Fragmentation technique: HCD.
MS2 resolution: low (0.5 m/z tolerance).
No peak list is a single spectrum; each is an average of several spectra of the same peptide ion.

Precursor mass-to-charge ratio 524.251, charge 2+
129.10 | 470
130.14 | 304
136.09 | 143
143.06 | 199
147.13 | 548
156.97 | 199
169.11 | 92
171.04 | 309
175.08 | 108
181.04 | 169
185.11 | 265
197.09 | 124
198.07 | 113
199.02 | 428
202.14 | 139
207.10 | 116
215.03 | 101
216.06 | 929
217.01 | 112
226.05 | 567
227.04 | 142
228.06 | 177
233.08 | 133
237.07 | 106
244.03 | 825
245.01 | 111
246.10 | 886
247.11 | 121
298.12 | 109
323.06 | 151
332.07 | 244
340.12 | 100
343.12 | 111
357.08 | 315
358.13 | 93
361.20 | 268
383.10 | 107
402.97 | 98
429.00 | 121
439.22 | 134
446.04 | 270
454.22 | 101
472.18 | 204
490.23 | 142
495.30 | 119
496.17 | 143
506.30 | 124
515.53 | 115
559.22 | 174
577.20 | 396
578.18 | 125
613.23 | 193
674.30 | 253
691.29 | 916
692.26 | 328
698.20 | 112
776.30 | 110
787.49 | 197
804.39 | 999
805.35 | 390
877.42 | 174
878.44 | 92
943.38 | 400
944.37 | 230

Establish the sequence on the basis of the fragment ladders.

Neutral precursor mass: 1046.487 Da, from m/z 524.251 at charge 2+.

y series, read from the C-terminus, starting from water plus a proton (19.018):
y1 147.13: +128.11 = K/Q
y2 246.10: +98.97 = V
y3 361.20: +115.10 = D
y4 490.23: +129.03 = E
y5 577.20: +86.97 = S
y6 691.29: +114.09 = N
y7 804.39: +113.10 = L/I
From the final y ion to the whole peptide (MH+): 243.10 = tentatively D + K/Q, or E + N, or G + W, or R + S, order unknown

The b-ion series, read from the N-terminus, with a start of 1.007 (one proton):
b2 244.03: +243.02 = tentatively D + K/Q, or E + N, or G + W, or R + S, order unknown
b3 357.08: +113.05 = L/I

Reading, N- to C-terminus: [243.02]LNSEDV(K/Q) (unresolved stretches are given as masses). L = Leu or Ile.

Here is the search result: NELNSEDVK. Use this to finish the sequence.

Gap 243.02 -> NE (243.086)
Its calculated mass is 1046.488 Da, and the precursor gives 1046.487.

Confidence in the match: high
Identified fragments: 129.10 [y_1-H2O], 147.13 [y_1], 216.06 [a_2], 226.05 [b_2-H2O], 244.03 [b_2], 246.10 [y_2], 340.12 [b_3-NH3], 343.12 [y_3-H2O], 357.08 [b_3], 358.13 [b_3 13C], 361.20 [y_3], 454.22 [b_4-NH3], 472.18 [y_4-H2O], 490.23 [y_4], 559.22 [y_5-H2O], 577.20 [y_5], 578.18 [y_5 13C], 674.30 [y_6-NH3], 691.29 [y_6], 692.26 [y_6 13C], 804.39 [y_7], 805.35 [y_7 13C]